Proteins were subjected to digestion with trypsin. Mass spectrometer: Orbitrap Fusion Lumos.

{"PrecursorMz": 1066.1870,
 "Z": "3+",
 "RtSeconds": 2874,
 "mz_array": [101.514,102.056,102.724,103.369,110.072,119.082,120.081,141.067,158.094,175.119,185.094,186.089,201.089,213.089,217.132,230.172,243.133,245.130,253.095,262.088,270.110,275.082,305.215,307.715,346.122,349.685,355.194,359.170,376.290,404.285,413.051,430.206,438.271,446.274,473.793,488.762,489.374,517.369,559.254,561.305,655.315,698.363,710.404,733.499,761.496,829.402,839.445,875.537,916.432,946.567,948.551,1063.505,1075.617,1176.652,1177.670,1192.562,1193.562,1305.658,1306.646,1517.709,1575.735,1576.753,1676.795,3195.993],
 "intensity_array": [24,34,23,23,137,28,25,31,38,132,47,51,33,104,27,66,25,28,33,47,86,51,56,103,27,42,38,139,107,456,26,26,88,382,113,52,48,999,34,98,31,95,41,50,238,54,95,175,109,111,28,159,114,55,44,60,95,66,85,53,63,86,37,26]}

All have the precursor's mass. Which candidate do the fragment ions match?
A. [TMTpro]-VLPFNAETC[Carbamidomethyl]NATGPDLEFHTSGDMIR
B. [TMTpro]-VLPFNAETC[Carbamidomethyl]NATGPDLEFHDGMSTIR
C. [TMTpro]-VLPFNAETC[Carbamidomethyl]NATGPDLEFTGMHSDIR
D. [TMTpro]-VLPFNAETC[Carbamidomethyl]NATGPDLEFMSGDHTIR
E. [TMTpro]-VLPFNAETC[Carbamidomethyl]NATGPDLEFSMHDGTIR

[TMTpro]-VLPFNAETC[Carbamidomethyl]NATGPDLEFSMHDGTIR, listed as E. Series b and y, matched ions: 12 for A, 12 for B, 12 for C, 14 for D and 17 for E.

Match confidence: 0.99
Explained peaks: 175.12 -> y1+ | 446.27 -> y4+ | 561.31 -> y5+ | 698.36 -> y6+ | 349.69 -> y6++ | 829.40 -> y7+ | 916.43 -> y8+ | 1063.51 -> y9+ | 1192.56 -> y10+ | 1517.71 -> y13+ | 404.29 -> b1+ | 517.37 -> b2+ | 761.50 -> b4+ | 875.54 -> b5+ | 946.57 -> b6+ | 1075.62 -> b7+ | 1176.65 -> b8+ | 158.09 -> y1-NH3+ | 376.29 -> a1+ | 489.37 -> a2+ | 733.50 -> a4+ | 185.09 -> PD-CO internal | 186.09 -> NA internal | 201.09 -> AE internal | 213.09 -> PD internal | 243.13 -> LE internal | 245.13 -> PF internal | 253.10 -> HD internal | 262.09 -> TC[Carbamidomethyl] internal | 270.11 -> GPD internal | 275.08 -> C[Carbamidomethyl]N internal | 346.12 -> C[Carbamidomethyl]NA internal | 359.17 -> PFN internal | 559.25 -> PFNAE internal | 102.06 -> imm(E) | 110.07 -> imm(H) | 120.08 -> imm(F) | 305.22 -> tag ion